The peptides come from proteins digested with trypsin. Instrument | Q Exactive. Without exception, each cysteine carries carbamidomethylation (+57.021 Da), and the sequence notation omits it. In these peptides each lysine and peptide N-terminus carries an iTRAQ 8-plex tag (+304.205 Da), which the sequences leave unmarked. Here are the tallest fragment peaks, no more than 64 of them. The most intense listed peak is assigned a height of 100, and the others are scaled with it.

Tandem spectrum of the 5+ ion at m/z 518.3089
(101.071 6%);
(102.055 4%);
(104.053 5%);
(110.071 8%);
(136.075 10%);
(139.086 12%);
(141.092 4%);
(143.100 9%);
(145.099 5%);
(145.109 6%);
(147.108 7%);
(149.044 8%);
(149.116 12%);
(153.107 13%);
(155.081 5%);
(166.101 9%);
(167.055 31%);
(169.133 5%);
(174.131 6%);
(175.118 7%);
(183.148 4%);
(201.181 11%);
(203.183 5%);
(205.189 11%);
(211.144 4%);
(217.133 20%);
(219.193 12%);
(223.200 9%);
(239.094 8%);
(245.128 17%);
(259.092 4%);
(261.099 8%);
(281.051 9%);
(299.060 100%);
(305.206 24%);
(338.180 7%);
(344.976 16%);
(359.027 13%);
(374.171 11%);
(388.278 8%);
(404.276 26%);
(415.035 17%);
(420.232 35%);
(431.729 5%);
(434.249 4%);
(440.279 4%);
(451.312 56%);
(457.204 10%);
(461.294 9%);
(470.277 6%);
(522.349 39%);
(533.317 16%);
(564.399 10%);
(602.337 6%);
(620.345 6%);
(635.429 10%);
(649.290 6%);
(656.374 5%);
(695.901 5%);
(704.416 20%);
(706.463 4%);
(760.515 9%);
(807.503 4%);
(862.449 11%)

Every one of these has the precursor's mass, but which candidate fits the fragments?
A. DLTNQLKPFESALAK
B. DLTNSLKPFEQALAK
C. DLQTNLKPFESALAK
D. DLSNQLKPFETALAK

D; DLSNQLKPFETALAK. b and y ions matched: 6 for A, 6 for B, 6 for C and 9 for D.

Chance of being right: 99%
Peak identities: Imm-E (102.055) | tag ion (305.206) | b1 (420.232) | y1 (451.312) | y2 (522.349) | b2 (533.317) | b3-18 (602.337) | b3 (620.345) | y3 (635.429) | b7-17^2+ (695.901) | b7^2+ (704.416) | y4 (706.463) | y5 (807.503) | b5 (862.449)